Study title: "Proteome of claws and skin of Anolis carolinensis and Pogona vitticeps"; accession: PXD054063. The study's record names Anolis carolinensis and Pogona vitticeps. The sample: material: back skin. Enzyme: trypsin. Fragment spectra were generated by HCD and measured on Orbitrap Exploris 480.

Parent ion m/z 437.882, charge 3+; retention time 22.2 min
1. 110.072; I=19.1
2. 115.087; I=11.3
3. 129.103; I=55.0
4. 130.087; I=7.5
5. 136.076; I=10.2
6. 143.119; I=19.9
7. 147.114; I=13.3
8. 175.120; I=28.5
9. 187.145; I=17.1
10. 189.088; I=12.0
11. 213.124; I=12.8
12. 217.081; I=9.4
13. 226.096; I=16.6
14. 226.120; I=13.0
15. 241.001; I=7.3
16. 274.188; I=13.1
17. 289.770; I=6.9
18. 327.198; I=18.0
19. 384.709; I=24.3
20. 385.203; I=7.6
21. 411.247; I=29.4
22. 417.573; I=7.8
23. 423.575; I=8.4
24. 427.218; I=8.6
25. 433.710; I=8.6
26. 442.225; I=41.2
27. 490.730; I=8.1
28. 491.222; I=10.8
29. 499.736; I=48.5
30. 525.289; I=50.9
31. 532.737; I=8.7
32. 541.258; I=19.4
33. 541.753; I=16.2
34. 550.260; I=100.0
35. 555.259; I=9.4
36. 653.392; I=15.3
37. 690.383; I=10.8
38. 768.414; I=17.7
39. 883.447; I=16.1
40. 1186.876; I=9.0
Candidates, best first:
1. [Acetyl]-GLTDDDKNHVR | 99%
Mods: acetylation on the N-terminus; Elemental formula: C53H86N18O21; Theoretical neutral mass: 1310.6215 Da; Explained intensity: 68%; Bonds covered: 9 of 10; Protein: Hemoglobin subunit alpha-1-like (LOC110089136, A0ABM5F137); Residues: 2-12
Fragment matches: 175.12 [y1], 274.19 [y2], 411.25 [y3], 525.29 [y4], 653.39 [y5], 327.20 [y5²⁺], 768.41 [y6], 384.71 [y6²⁺], 883.45 [y7], 442.23 [y7²⁺], 499.74 [y8²⁺], 550.26 [y9²⁺], 213.12 [b2], 433.71 [y7-NH3²⁺], 490.73 [y8-H2O²⁺], 491.22 [y8-NH3²⁺], 541.26 [y9-H2O²⁺], 541.75 [y9-NH3²⁺], 189.09 [internal-TD-CO], 217.08 [internal-TD], 110.07 [immonium H]